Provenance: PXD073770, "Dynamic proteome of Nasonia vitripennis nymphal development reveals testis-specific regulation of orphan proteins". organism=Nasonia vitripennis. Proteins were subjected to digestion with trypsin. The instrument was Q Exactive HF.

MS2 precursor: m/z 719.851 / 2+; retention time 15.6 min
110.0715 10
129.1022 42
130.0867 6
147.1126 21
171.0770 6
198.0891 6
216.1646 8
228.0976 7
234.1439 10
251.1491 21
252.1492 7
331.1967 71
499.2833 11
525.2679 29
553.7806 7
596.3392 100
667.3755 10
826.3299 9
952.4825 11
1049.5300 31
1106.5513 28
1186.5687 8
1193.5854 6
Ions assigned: 596.34 = y6 | 331.20 = y3 | 129.10 = y1-H2O | 1049.53 = y11 | 525.27 = y11 2+ | 1106.55 = y12 | 147.11 = y1 | 952.48 = y10 | 499.28 = y5 | 234.14 = y2 | 667.38 = y7 | 826.33 = b10-NH3 | 228.10 = b3-H2O | 553.78 = y12 2+ | 1193.59 = y13 | 130.09 = y1-NH3
Rank 1: GSTSGPGNNAPPAPSK
Conf.: near certain
Also possible: none
Modified residues: none
Formula: C59H95N19O23
Explained intensity: 86%
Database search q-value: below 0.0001
Measured neutral mass: 1437.687 Da